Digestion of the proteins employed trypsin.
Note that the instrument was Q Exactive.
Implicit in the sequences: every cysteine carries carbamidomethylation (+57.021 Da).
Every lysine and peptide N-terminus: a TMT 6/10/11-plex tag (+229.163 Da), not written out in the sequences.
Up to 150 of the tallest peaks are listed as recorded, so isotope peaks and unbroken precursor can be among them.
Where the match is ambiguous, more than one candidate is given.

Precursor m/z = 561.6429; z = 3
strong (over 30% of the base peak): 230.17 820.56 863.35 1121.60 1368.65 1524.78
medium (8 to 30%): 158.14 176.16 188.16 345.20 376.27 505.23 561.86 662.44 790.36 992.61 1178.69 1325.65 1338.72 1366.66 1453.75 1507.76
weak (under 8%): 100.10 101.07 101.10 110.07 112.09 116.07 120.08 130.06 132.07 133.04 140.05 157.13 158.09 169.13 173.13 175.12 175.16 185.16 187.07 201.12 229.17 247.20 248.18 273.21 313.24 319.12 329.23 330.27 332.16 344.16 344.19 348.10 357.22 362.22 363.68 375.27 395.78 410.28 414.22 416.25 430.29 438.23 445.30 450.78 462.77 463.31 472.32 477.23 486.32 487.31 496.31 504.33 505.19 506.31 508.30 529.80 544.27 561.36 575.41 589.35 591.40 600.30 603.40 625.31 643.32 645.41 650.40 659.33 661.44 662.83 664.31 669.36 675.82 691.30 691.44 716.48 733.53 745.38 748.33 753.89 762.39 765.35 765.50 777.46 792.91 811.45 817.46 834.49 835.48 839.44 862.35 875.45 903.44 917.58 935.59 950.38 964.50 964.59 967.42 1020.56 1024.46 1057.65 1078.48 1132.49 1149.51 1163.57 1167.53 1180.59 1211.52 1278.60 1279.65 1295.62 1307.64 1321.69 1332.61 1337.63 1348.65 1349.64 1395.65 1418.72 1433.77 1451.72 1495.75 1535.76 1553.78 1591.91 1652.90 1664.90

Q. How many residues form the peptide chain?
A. Peptide length = 8 residues.

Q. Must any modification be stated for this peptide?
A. The answer is no.

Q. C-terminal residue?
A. Lysine (K).

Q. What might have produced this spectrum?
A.
* DCWGDSKK | 99%

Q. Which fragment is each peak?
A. imm C(cam) = 133.04, intact tag = 230.17, b1 = 345.20, y1 = 376.27, a2 = 477.23, b2 = 505.23, b3 = 691.30, y2 = 733.53, b4 = 748.33, y3 = 820.56, b5 = 863.35, y4-H2O = 917.58, y4 = 935.59, b6 = 950.38, y5 = 992.61, y6 = 1178.69, a7 = 1279.65, b7 = 1307.64, y7-NH3 = 1321.69, y7 = 1338.72

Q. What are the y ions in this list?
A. y1, y2, y3, y4, y5, y6 and y7.